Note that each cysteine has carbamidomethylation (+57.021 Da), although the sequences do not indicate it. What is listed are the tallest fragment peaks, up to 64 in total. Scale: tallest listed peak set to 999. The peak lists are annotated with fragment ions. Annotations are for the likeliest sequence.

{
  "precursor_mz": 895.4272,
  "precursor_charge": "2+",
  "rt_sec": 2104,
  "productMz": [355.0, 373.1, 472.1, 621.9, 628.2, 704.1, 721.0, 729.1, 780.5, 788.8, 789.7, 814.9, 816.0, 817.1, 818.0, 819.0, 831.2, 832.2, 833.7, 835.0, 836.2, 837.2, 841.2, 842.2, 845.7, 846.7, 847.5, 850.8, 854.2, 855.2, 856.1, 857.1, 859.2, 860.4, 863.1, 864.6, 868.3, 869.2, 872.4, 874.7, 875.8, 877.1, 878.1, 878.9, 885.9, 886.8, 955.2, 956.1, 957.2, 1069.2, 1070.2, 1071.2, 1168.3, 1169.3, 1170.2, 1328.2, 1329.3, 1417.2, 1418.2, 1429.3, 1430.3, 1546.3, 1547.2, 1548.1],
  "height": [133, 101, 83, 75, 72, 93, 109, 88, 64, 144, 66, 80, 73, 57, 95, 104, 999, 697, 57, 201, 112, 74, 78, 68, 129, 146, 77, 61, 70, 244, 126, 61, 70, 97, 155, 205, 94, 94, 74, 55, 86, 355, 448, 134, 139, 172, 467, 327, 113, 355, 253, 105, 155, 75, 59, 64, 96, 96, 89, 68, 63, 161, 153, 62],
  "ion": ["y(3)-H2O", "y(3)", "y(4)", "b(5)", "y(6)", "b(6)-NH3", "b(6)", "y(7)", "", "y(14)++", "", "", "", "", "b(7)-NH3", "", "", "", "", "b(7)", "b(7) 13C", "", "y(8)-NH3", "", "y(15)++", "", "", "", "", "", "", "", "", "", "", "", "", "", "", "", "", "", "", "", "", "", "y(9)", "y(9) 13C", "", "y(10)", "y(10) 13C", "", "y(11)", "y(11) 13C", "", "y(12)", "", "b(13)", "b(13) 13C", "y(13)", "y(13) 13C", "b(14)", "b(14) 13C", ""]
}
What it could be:
1. VNM[+15.9949]TCVNPETGVVEPK (confidence 99%)
Modified residues: oxidation on M3
Share of listed intensity explained: 40%
Backbone bonds with an ion: 12 of 15
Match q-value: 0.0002

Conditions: Protein cleavage by trypsin. How were the ions fragmented? By CID. Expect fragment mass errors of up to 0.5 m/z.